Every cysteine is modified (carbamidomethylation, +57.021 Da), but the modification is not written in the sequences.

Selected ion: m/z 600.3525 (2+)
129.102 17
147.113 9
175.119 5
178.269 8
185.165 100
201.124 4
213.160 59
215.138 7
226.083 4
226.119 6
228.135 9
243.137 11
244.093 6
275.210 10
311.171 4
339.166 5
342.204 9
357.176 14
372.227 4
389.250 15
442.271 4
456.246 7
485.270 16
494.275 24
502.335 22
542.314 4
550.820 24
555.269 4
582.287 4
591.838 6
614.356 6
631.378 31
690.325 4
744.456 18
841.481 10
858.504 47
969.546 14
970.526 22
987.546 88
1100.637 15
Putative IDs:
1) VLENIELNKK, 0.99
Mods: none
Formula: C53H94N14O17
Precursor mass error: -1.4 ppm
Cleavages seen: 9 of 9
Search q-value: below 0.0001
From protein: Eukaryotic translation initiation factor 3 subunit L (Eif3l, Q8QZY1)
Protein positions: 293-302
Order not shown by the fragments: none
Explained peaks: y1 147.113 | y2 275.210 | y3 389.250 | y4 502.335 | y5 631.378 | y6 744.456 | y7 858.504 | y8 987.546 | y8(2+) 494.275 | y9 1100.637 | y9(2+) 550.820 | b2 213.160 | b3 342.204 | b4 456.246 | y1-H2O 129.102 | y3-NH3 372.227 | y5-NH3 614.356 | y7-NH3 841.481 | y8-H2O 969.546 | y8-NH3 970.526 | y8-H2O(2+) 485.270 | a2 185.165 | precursor-NH3(2+) 591.838 | internal EN-H2O 226.083 | internal NI 228.135 | internal EN 244.093 | internal LEN-H2O 339.166 | internal LEN 357.176

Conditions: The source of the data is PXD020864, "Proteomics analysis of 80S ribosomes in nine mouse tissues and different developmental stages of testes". Sample species: Mus musculus. Recorded for this sample: material: kidney; time: adult; extract: 80S ribosome (monosome) proteins. For digestion, trypsin was used. Fragment spectra were generated by HCD and measured on Orbitrap Fusion Lumos.